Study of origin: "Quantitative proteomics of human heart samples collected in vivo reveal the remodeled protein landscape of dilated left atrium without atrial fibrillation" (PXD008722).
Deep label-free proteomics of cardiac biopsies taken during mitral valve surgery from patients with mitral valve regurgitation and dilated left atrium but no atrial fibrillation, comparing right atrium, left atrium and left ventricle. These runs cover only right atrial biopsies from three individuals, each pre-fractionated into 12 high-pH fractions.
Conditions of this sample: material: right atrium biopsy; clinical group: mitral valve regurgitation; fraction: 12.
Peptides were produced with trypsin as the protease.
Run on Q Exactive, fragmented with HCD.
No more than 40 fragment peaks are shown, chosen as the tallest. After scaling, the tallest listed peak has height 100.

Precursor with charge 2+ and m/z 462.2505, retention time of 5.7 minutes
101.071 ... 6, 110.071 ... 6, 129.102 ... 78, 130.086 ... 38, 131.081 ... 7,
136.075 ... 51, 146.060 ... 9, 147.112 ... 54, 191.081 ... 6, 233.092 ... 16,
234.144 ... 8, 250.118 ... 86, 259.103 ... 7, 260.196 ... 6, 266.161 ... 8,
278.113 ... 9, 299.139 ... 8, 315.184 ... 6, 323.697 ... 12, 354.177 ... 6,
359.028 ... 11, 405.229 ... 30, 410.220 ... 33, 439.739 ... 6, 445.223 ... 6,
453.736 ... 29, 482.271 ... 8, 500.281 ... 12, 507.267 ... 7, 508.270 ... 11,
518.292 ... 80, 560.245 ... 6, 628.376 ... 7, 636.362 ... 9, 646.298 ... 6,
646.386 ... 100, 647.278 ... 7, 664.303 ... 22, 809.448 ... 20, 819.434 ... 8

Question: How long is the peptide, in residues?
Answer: It contains 8 residues.

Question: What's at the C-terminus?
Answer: K, lysine.

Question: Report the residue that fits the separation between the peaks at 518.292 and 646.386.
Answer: The gap equals 128.094 and corresponds to lysine (K), which has a residue mass of 128.095.

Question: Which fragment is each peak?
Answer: y1 +K (147.112); y2 +I (260.196); y5 +GNS (518.292); y6 +K (646.386); y6^2 (323.697); y7 +Y (809.448); y7^2 (405.229); b2 +NY (278.113); b6 (664.303); y1-18 (129.102); y1-17 (130.086); y5-18 (500.281); y6-18 (628.376); y6-17^2 (315.184); b5-17 (560.245); b6-18 (646.298); b6-17 (647.278); a2 (250.118); parent-17^2 (453.736); int GNS (259.103); immonium Y (136.075)

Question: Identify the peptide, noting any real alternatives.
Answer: NYKGNSIK
Estimated probability: 99%